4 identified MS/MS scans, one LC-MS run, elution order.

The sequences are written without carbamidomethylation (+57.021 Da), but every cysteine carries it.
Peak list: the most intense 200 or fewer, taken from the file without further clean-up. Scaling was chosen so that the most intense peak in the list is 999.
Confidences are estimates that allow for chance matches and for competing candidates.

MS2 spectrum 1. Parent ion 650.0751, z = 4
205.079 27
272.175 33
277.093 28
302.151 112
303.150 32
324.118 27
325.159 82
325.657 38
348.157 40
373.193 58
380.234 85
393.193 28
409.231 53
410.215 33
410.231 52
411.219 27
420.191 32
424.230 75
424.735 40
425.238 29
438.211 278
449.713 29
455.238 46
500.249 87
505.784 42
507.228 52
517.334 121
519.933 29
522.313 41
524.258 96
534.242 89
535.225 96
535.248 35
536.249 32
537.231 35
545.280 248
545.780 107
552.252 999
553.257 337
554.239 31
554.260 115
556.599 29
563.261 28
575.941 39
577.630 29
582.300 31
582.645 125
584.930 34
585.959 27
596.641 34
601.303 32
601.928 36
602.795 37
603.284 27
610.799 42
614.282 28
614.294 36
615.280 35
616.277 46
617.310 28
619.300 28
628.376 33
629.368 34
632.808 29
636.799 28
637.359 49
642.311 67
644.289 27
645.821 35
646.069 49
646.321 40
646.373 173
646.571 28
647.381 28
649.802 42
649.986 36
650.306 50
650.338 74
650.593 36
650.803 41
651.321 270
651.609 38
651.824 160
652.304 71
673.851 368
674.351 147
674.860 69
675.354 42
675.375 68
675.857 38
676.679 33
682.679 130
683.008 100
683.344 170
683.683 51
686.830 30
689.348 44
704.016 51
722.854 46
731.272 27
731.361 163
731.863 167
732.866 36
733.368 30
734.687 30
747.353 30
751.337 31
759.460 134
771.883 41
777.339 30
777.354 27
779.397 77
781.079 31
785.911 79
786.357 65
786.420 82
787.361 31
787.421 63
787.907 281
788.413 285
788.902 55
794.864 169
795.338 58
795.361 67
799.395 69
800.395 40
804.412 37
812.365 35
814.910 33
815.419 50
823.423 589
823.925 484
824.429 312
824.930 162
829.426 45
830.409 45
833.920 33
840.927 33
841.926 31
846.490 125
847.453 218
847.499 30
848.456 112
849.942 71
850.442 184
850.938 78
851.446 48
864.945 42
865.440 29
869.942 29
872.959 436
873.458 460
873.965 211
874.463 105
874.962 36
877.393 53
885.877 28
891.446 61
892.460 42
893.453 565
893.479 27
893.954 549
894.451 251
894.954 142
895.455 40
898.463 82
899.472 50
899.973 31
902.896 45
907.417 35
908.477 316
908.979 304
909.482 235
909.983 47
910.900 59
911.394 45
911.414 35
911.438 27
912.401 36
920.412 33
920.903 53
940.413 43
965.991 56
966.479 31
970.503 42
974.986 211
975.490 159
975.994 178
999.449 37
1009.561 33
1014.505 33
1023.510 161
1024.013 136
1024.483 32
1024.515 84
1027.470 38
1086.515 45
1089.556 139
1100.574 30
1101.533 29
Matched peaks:
517.33,y4
646.37,y5 +E
759.46,y6 +L
380.23,y6++
785.91,y12++
849.94,y13++ +Q
893.45,y14++ +S
974.99,y15++ +Y
1023.51,y16++ +P
682.68,y16+++
438.21,b4
552.25,b5 +N
325.16,b6++ +P
812.37,b7 +Y
1027.47,b9 +SQ
628.38,y5-H2O
840.93,y13-H2O++
965.99,y15-H2O++
966.48,y15-NH3++
1014.51,y16-H2O++
534.24,b5-H2O
535.23,b5-NH3
795.34,b7-NH3
910.90,b15-H2O++
410.22,a4
524.26,a5
645.82,precursor-NH3++++
348.16,PYS internal
325.66,b6++ isotope
535.25,b5-H2O isotope
553.26,b5 isotope
554.26,b5 2nd isotope
646.07,precursor-NH3++++ isotope
646.32,precursor-NH3++++ 2nd isotope
646.57,precursor-NH3++++ 3rd isotope
647.38,y5 isotope
683.01,y16+++ isotope
683.34,y16+++ 2nd isotope
683.68,y16+++ 3rd isotope
893.95,y14++ isotope
894.45,y14++ 2nd isotope
894.95,y14++ 3rd isotope
911.39,b15-H2O++ isotope
975.49,y15++ isotope
975.99,y15++ 2nd isotope
1024.01,y16++ isotope
1024.52,y16++ 2nd isotope
Putative IDs:
#1 HSVNNPYSQFRDEYTLEEIKK | 0.90
Matched intensity: 35% | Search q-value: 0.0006

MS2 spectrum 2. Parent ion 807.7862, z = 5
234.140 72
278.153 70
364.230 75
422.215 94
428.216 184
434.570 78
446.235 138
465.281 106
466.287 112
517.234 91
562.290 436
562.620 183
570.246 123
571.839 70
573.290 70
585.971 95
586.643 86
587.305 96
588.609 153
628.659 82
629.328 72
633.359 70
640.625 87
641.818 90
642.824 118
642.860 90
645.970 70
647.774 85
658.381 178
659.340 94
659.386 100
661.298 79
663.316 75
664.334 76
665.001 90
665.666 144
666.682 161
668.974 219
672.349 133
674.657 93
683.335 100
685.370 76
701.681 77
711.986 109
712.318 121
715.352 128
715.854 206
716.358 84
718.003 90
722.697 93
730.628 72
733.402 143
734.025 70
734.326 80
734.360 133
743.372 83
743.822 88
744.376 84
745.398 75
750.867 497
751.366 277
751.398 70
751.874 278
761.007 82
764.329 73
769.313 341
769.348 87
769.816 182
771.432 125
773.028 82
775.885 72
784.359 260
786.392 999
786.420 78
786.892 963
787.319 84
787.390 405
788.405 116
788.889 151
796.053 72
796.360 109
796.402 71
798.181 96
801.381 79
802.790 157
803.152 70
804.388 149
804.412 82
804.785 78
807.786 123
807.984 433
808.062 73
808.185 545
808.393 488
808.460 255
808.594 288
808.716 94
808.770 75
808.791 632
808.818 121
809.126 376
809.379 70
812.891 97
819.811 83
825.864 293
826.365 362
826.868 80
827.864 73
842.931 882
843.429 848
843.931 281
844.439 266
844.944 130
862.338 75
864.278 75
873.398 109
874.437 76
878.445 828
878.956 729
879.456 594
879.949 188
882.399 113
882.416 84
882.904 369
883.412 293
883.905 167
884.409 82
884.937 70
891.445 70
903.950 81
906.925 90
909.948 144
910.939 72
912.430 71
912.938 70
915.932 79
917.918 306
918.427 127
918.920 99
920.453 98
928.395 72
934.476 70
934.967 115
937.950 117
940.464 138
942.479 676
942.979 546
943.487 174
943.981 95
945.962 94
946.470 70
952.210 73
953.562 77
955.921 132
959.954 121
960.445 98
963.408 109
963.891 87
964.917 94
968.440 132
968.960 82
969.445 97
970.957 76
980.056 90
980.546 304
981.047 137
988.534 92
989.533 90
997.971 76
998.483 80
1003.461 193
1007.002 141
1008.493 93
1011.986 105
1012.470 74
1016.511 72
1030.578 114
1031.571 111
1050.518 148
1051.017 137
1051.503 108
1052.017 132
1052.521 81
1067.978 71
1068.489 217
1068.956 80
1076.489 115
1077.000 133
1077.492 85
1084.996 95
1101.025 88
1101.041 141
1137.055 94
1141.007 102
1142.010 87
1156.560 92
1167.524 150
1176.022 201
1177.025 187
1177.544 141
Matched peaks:
446.24,y4
745.40,y6 +WL
874.44,y7 +E
573.29,y9++ +RD
641.82,y10++ +H
428.22,y10+++
715.35,y11++ +F
750.87,y12++ +A
786.39,y13++ +A
842.93,y14++ +I
562.29,y14+++
878.45,y15++ +A
585.97,y15+++
942.48,y16++ +Q
628.66,y16+++
1007.00,y17++ +E
1050.52,y18++ +S
1101.04,y19++ +T
734.36,y19+++
1016.51,y26+++
570.25,b5
769.31,b13++
825.86,b14++ +L
882.40,b15++ +I
588.61,b15+++
917.92,b16++ +A
968.44,b17++ +T
645.97,b17+++
1076.49,b19++ +SE
718.00,b19+++
1176.02,b21++ +QA
784.36,b21+++
873.40,b15-H2O++
1003.46,b18-NH3++
1067.98,b19-NH3++
1167.52,b21-NH3++
804.39,precursor-NH3^5
807.79,precursor^5
562.62,y14+++ isotope
715.85,y11++ isotope
716.36,y11++ 2nd isotope
751.37,y12++ isotope
751.87,y12++ 2nd isotope
769.82,b13++ isotope
786.89,y13++ isotope
787.39,y13++ 2nd isotope
807.98,precursor^5 isotope
808.19,precursor^5 2nd isotope
826.37,b14++ isotope
826.87,b14++ 2nd isotope
843.43,y14++ isotope
843.93,y14++ 2nd isotope
844.44,y14++ 3rd isotope
918.43,b16++ isotope
918.92,b16++ 2nd isotope
942.98,y16++ isotope
943.49,y16++ 2nd isotope
943.98,y16++ 3rd isotope
1051.02,y18++ isotope
1077.00,b19++ isotope
1077.49,b19++ 2nd isotope
Putative IDs:
#1 NDKPDESSDEEKYLIATSEQAIAAFHRDEWLAAER | 0.90
Matched intensity: 48% | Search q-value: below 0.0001

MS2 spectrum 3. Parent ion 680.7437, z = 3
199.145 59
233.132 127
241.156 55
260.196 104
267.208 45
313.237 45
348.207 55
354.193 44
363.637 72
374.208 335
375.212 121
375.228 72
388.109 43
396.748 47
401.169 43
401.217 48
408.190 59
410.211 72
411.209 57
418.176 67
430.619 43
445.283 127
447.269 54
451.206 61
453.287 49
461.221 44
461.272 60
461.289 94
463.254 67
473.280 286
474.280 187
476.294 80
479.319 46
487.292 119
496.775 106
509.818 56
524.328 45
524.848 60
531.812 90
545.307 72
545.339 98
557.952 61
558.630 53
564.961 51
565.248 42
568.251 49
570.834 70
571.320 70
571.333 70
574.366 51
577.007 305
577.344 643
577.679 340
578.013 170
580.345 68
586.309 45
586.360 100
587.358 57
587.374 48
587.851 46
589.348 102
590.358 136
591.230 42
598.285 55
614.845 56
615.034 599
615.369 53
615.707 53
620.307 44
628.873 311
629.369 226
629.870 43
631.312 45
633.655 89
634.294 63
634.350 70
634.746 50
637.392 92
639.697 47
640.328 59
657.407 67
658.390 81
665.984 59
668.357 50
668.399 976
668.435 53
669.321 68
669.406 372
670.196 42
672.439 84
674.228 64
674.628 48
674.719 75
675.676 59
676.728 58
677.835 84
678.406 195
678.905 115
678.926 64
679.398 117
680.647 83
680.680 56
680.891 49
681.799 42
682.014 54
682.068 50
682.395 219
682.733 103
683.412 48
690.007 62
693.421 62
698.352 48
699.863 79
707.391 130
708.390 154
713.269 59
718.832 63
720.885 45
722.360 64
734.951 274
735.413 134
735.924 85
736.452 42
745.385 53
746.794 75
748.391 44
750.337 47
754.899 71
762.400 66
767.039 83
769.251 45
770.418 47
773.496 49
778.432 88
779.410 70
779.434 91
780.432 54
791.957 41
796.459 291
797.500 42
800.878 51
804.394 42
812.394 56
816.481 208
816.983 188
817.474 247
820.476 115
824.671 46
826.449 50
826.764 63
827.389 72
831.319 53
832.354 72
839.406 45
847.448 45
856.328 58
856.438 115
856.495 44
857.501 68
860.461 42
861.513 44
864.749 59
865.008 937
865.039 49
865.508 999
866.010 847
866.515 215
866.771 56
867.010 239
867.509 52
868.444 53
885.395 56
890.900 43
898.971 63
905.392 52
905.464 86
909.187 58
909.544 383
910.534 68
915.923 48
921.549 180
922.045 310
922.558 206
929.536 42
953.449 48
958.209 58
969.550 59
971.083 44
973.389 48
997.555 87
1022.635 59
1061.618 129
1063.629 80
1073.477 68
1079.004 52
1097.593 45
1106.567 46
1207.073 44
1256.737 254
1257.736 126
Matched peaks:
260.20,y2 +IK
375.23,y3 +D
668.40,y6 +PPV
796.46,y7 +Q
909.54,y8 +I
1022.64,y9 +L
580.35,y10++ +H
1256.74,y11 +P
628.87,y11++
678.41,y12++ +V
734.95,y13++ +L
816.48,y14++ +Y
865.01,y15++ +P
577.01,y15+++
921.55,y16++ +L
971.08,y17++ +V
199.15,b2 +VV
779.43,y7-NH3
856.50,y15-NH3++
348.21,PHL internal
374.21,LPY internal
447.27,LVPH internal
461.29,PHLI internal
473.28,VLPY internal
487.29,LPYL internal
589.35,PHLIQ internal
707.39,PYLVPH internal
375.21,LPY internal isotope
474.28,VLPY internal isotope
629.37,y11++ isotope
629.87,y11++ 2nd isotope
669.41,y6 isotope
678.91,y12++ isotope
780.43,y7-NH3 isotope
816.98,y14++ isotope
865.51,y15++ isotope
866.01,y15++ 2nd isotope
866.52,y15++ 3rd isotope
922.05,y16++ isotope
1257.74,y11 isotope
Putative IDs:
#1 VVLPYLVPHLIQPPVDIK | 0.99
Matched intensity: 45% | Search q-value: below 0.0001

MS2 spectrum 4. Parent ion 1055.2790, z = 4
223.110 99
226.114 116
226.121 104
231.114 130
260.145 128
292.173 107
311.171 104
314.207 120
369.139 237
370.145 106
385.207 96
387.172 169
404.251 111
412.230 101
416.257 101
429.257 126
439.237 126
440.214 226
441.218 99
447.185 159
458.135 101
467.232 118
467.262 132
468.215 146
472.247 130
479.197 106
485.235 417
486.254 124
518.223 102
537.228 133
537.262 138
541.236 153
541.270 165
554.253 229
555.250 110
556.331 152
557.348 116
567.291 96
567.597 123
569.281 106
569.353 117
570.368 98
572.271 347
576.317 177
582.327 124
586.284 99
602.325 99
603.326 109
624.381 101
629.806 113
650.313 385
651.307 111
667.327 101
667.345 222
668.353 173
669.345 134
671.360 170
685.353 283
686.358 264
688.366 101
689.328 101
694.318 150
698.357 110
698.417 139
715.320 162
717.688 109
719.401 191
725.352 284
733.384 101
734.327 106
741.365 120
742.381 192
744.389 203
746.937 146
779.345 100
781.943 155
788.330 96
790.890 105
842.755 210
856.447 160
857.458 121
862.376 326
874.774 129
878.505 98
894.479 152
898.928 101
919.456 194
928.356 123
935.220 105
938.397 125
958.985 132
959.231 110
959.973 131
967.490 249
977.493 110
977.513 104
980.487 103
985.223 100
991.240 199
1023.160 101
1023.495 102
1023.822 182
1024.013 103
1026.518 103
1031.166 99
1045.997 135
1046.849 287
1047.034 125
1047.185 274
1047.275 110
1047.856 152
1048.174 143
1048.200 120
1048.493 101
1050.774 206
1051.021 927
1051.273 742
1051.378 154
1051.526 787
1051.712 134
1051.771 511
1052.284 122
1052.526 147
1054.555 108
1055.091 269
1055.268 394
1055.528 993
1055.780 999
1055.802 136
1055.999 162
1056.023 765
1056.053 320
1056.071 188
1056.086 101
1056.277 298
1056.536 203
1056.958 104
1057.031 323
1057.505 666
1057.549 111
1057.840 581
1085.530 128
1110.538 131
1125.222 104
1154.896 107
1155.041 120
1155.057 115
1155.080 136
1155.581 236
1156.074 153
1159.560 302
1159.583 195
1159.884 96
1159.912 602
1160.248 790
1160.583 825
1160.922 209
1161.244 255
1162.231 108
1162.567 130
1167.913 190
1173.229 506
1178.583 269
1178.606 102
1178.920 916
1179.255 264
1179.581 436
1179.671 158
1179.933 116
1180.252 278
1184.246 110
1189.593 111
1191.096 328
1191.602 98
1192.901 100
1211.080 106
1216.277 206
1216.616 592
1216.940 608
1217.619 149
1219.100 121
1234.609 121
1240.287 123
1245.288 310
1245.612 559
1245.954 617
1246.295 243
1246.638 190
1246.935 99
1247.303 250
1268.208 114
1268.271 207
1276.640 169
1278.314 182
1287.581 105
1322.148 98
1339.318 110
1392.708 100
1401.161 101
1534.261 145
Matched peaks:
404.25,y4
260.15,y5++ +D
719.40,y7 +VT
856.45,y8 +H
602.33,y11++ +TFV
717.69,y19+++
741.37,y20+++ +A
1189.59,y22++ +GV
1534.26,y28++
1023.16,y28+++
1046.85,y29+++ +A
1178.58,y33+++
1216.28,y34+++ +L
1245.29,y35+++ +S
1278.31,y36+++ +V
958.99,y36++++
485.24,b4
572.27,b5 +S
685.35,b6 +L
742.38,b7 +G
967.49,b9 +PQ
1159.58,b22++
1276.64,b24++ +YA
369.14,b3-NH3
467.23,b4-H2O
468.22,b4-NH3
554.25,b5-H2O
667.35,b6-H2O
725.35,b7-NH3
1050.77,precursor-H2O++++
1051.02,precursor-NH3++++
370.15,b3-NH3 isotope
668.35,b6-H2O isotope
857.46,y8 isotope
959.23,y36++++ isotope
1023.50,y28+++ isotope
1023.82,y28+++ 2nd isotope
1047.19,y29+++ isotope
1051.27,precursor-NH3++++ isotope
1051.53,precursor-NH3++++ 2nd isotope
1051.77,precursor-NH3++++ 3rd isotope
1178.92,y33+++ isotope
1179.26,y33+++ 2nd isotope
1179.58,y33+++ 3rd isotope
1216.62,y34+++ isotope
1216.94,y34+++ 2nd isotope
1245.61,y35+++ isotope
1245.95,y35+++ 2nd isotope
1246.30,y35+++ 3rd isotope
Putative IDs:
#1 QEQVSLGPQIAEGELNFGVAHIYASFNDTFVHVTDLSGK | 0.90
Matched intensity: 34% | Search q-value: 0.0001

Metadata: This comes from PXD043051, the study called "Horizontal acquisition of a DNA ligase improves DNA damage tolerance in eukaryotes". The sample was prepared from Adineta vaga. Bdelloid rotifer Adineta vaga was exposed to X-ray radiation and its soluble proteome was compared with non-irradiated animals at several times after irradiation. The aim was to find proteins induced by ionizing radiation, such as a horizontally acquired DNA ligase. Sample conditions: material: whole animal soluble protein extract. The enzyme used for digestion was trypsin. The instrument in this experiment was timsTOF Pro.